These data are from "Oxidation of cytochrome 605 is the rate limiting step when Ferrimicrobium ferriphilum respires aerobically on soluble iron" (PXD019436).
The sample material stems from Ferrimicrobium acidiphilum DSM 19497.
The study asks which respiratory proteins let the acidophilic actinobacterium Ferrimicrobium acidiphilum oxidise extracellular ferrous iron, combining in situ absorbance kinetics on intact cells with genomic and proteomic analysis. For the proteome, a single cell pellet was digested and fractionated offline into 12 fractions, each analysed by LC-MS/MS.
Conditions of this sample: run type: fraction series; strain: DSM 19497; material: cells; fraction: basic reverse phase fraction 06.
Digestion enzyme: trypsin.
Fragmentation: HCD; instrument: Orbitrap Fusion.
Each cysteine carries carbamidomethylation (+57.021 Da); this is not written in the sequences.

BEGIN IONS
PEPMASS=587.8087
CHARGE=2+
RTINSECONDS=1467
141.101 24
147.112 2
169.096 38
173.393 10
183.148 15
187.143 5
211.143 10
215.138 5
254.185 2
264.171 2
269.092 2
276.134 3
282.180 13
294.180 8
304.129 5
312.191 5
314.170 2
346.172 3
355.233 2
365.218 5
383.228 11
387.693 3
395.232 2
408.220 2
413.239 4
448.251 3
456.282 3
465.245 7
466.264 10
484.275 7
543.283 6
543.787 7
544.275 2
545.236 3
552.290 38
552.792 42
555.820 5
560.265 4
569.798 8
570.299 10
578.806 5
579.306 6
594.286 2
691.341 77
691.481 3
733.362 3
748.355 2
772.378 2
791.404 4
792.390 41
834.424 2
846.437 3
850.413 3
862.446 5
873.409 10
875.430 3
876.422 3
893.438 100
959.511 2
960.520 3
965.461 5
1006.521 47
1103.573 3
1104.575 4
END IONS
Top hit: APITTPQ[Deamidated]GGGFK
Probability correct: 99%
Modified residues: deamidation on Q7 | Chemical formula: C53H83N13O17 | Error: -0.1 ppm | Explained intensity: 85% | Bonds covered: 10 of 11 | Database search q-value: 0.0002 | Source protein: Isocitrate dehydrogenase [NADP] (icd1, A0A0D8FWG7) | Location: 73-84 | Neutral mass: 1173.603 Da | Order not fixed by the main ion series: none
Peak assignments:
m/z 141.101: a(2)
m/z 147.112: y(1)
m/z 169.096: b(2)
m/z 183.148: internal-PI-CO
m/z 187.143: internal-IT-CO
m/z 211.143: internal-PI
m/z 215.138: internal-IT
m/z 254.185: a(3)
m/z 264.171: b(3)-H2O
m/z 282.180: b(3)
m/z 294.180: y(2)
m/z 312.191: internal-PIT
m/z 346.172: y(7) 2+
m/z 355.233: a(4)
m/z 365.218: b(4)-H2O
m/z 383.228: b(4)
m/z 387.693: y(8)-H2O 2+
m/z 408.220: y(4)
m/z 413.239: internal-PITT
m/z 456.282: a(5)
m/z 465.245: y(5)
m/z 466.264: b(5)-H2O
m/z 484.275: b(5)
m/z 543.283: y(11)-H2O 2+
m/z 543.787: y(11)-H2O 2+ iso1
m/z 545.236: internal-PQ[Deamidated]GGGF
m/z 552.290: y(11) 2+
m/z 552.792: y(11) 2+ iso1
m/z 578.806: p-H2O 2+
m/z 579.306: p-H2O 2+ iso1
m/z 594.286: y(6)
m/z 691.341: y(7)
m/z 792.390: y(8)
m/z 875.430: y(9)-H2O
m/z 876.422: y(9)-NH3
m/z 893.438: y(9)
m/z 1006.521: y(10)
m/z 1103.573: y(11)
m/z 1104.575: y(11) iso1